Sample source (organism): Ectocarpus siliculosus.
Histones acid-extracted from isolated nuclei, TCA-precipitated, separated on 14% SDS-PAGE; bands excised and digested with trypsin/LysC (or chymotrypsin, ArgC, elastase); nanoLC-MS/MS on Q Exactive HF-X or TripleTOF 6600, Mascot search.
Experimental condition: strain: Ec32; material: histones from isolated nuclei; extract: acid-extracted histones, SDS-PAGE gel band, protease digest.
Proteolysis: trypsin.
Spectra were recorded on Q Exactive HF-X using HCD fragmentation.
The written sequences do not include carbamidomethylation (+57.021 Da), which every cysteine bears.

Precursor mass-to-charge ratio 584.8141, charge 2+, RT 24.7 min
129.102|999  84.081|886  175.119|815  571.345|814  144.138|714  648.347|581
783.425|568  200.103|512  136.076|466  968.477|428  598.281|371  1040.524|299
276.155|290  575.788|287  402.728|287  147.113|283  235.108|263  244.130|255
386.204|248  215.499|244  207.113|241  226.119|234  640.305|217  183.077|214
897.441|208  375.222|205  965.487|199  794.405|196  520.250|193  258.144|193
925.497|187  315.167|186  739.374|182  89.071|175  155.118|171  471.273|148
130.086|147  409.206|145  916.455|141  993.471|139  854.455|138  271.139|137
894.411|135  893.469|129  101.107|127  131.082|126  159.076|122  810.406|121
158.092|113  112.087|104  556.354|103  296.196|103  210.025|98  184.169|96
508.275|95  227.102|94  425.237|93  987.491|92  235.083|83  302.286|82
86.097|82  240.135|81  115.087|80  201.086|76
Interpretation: KDAAPDPVVEK, 99%
Mods: none; Elemental formula: C51H85N13O18; Calculated mass: 1167.6136 Da; Mass error: +0.1 ppm; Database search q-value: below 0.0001; Organism: Ectocarpus siliculosus; Observed mass: 1167.614 Da; Order taken from the database: P5-D6, P7-V8
Marked peaks:
y1+	147.11
y2+	276.16
y3+	375.22
y5+	571.35
y7+	783.43
y8+	854.46
y9+	925.50
y10+	1040.52
b2+	244.13
b3+	315.17
b4+	386.20
b6+	598.28
b8+	794.41
b9+	893.47
y1-H2O+	129.10
y1-NH3+	130.09
y2-H2O+	258.14
b2-H2O+	226.12
b2-NH3+	227.10
a1+	101.11
int. AAP	240.14
int. PVV	296.20
int. PDPV	409.21
int. PVVE	425.24
int. PDPVV	508.28
K-NH3 immonium	84.08